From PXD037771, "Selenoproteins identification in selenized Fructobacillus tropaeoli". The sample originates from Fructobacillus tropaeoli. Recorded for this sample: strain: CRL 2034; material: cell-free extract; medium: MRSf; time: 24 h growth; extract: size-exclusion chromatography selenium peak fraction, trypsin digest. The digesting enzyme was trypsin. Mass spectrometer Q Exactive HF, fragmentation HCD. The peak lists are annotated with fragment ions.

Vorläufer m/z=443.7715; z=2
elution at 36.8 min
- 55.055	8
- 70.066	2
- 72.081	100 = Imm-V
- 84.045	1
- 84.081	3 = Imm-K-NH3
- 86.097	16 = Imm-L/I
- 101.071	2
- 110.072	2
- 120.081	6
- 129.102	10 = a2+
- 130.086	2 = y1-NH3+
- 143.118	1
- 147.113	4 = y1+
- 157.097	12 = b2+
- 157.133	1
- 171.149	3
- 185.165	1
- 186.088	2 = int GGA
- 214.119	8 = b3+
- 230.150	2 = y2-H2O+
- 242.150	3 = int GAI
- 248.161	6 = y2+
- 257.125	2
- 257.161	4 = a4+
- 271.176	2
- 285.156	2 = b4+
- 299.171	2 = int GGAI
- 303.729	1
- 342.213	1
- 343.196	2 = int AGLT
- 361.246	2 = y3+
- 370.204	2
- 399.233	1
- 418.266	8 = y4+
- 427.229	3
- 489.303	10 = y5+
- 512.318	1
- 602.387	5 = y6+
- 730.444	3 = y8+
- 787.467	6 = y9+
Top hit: VGGAIAGLTK
Estimated confidence: confident, 99%
Close rivals: n/a
Mods: none; Chemical formula: C39H71N11O12; Theoretical neutral mass: 885.5284 Da; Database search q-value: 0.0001; Observed mass: 885.528 Da; Order not fixed by the main ion series: none